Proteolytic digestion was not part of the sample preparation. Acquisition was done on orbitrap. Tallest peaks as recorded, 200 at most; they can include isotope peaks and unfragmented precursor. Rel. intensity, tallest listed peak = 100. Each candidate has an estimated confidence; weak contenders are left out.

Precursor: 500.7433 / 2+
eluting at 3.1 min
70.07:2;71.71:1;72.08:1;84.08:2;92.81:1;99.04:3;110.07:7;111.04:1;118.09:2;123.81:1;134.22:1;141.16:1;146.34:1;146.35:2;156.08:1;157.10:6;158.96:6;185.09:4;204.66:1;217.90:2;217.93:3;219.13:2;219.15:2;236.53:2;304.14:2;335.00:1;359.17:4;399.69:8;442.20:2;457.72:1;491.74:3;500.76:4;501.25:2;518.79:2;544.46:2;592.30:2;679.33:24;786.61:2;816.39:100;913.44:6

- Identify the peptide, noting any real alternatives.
  SPHSRSGSSV
Certainty: very strong, 98%

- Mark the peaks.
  [(816.39, "y8"), (679.33, "y7"), (399.69, "y8-H2O 2+"), (110.07, "immonium H"), (913.44, "y9"), (157.10, "a2"), (185.09, "b2"), (491.74, "precursor-H2O 2+"), (70.07, "immonium P"), (304.14, "b3-H2O"), (118.09, "y1"), (592.30, "y6"), (442.20, "b9 2+"), (72.08, "immonium V")]

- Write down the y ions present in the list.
  y1, y6, y7, y8 and y9.

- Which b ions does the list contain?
  b2 and b9.

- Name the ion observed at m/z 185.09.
  Assignment for m/z 185.09: b2, i.e. the first 2 residues (SP), charge 1+.